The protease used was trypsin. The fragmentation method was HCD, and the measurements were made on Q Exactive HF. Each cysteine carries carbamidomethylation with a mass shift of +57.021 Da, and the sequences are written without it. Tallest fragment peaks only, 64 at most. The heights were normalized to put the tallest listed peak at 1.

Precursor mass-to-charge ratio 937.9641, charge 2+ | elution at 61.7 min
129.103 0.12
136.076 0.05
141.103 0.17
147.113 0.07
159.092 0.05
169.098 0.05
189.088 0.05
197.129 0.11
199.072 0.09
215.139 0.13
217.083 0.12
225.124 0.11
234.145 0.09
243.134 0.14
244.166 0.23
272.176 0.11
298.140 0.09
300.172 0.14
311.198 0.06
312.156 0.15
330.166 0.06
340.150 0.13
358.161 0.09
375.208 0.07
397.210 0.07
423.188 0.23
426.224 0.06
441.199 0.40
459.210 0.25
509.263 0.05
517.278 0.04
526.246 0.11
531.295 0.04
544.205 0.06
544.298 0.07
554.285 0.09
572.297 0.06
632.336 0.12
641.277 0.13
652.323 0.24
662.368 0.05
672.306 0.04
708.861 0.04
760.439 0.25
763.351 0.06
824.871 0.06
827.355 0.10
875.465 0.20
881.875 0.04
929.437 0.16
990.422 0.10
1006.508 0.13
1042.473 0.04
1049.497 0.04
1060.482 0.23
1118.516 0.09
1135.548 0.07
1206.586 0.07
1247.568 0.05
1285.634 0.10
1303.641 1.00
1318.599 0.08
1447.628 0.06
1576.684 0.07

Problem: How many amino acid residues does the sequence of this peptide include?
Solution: Residue count: 17.

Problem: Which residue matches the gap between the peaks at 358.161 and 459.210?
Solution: The distance between the peaks is 101.049, which fits the residue mass of threonine (T), 101.048.

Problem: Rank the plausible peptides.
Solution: ELDTLPAEMDKTGVMPK
How sure: 0.99
Close rivals: none found

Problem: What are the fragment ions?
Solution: y1-H2O (129.103) | internal PA-CO (141.103) | y1 (147.113) | internal PA (169.098) | internal DT-CO (189.088) | internal DT-H2O (199.072) | a2 (215.139) | internal DT (217.083) | b2-H2O (225.124) | b2 (243.134) | y2 (244.166) | internal PAE (298.140) | a3 (330.166) | b3-H2O (340.150) | b3 (358.161) | y3 (375.208) | b4-H2O (441.199) | b4 (459.210) | y5 (531.295) | internal PAEMD (544.205) | a5 (544.298) | b5-H2O (554.285) | b5 (572.297) | y12 2+ (652.323) | internal PAEMDK (672.306) | y13 2+ (708.861) | y7 (760.439) | y8 (875.465) | y9 (1006.508) | y10-NH3 (1118.516) | y10 (1135.548) | y11 (1206.586) | y12-H2O (1285.634) | y12 (1303.641)